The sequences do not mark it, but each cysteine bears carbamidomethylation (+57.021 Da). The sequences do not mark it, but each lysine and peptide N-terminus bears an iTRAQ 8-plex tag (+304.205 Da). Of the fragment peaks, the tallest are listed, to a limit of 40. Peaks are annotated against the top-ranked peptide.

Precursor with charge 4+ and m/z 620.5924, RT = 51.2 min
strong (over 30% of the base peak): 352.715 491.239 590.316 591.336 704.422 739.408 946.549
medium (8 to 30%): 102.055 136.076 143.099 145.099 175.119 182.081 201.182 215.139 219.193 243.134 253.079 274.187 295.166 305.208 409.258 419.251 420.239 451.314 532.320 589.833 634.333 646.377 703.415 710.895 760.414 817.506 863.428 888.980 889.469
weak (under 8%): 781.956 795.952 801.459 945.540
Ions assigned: y1 175.119, y2 274.187, y4 491.239, y5 590.316, y7 760.414, b1 419.251, b4++ 532.320, b5++ 589.833, b6++ 646.377, b7++ 710.895, b8++ 739.408, b9++ 795.952, b11++ 888.980, Imm-E 102.055
Peptide: NPKDDLEGLEGLVGCVR
Conf.: 99%
Competing matches: nothing close
Monoisotopic mass: 2478.3362 Da
Intensity explained: 33%
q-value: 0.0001
Protein's organism: Penaeus vannamei
Observed mass: 2478.340 Da
Termini: one end was not made by the enzyme

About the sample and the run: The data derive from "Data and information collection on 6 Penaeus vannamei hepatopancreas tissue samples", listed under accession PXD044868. The origin of the sample is Penaeus vannamei. Experimental condition: material: hepatopancreas; treatment: white spot syndrome virus infection; time: 12 h post infection. Digested with trypsin. Instrument used: Q Exactive HF.